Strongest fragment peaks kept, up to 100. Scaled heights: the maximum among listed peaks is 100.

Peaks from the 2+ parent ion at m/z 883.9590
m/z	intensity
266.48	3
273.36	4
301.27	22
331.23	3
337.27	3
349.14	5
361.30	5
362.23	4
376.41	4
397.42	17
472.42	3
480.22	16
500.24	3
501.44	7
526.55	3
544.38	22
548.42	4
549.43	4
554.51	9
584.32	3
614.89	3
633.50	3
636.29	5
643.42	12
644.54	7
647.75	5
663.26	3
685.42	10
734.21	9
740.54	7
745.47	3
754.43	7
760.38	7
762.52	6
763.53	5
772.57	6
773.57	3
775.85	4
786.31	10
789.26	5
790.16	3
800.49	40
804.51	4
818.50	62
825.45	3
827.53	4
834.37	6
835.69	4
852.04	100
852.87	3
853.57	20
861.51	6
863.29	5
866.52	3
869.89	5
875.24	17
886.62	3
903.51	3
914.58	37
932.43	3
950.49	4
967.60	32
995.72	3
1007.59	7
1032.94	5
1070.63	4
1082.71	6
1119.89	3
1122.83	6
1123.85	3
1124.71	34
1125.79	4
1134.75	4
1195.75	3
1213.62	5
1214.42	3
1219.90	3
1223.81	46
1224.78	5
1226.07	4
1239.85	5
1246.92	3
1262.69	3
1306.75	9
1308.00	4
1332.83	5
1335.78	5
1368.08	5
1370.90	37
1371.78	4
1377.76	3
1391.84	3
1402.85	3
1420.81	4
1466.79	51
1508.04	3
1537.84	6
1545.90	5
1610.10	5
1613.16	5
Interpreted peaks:
* 818.50 = b13^2
* 1466.79 = y13
* 1223.81 = b10
* 800.49 = b6
* 1370.90 = b11
* 914.58 = b7
* 1124.71 = b9
* 967.60 = y8
* 544.38 = y4
* 301.27 = b1
* 853.57 = y7
* 875.24 = precursor-18^2
* 397.42 = y3
* 643.42 = y5
* 685.42 = b5 or y12^2
* 734.21 = y13^2
* 554.51 = b4
* 644.54 = y5 iso1
* 1082.71 = y9
* 772.57 = a6
* 1213.62 = y10
* 1224.78 = b10 iso1
* 273.36 = a1
* 1371.78 = b11 iso1
* 1125.79 = b9 iso1
* 526.55 = a4
* 886.62 = a7
Call: (+229.16)-APGVMDNPLVM(+15.99)HQL 0.99
Mods: a TMT 6/10/11-plex tag on the N-terminus and oxidation on M11
Elemental formula: C74[13C]4H128N19[15N]O22S2
Precursor error: -1.3 ppm
Matched intensity: 55%
Bond coverage: 9 of 13
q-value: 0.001
Source protein: Myosin-6 (Myh6, Q02566)
Position in protein: 682-695
Peptide ends: one end was not made by the enzyme
Order not fixed by the main ion series: P2-V4, P8-L9, H12-Q13

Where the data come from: Sampled organism(s): Mus musculus. Cleavage enzyme: trypsin. The fragmentation method was CID, and the measurements were made on Orbitrap Fusion. MS2 resolution: low (0.5 m/z tolerance).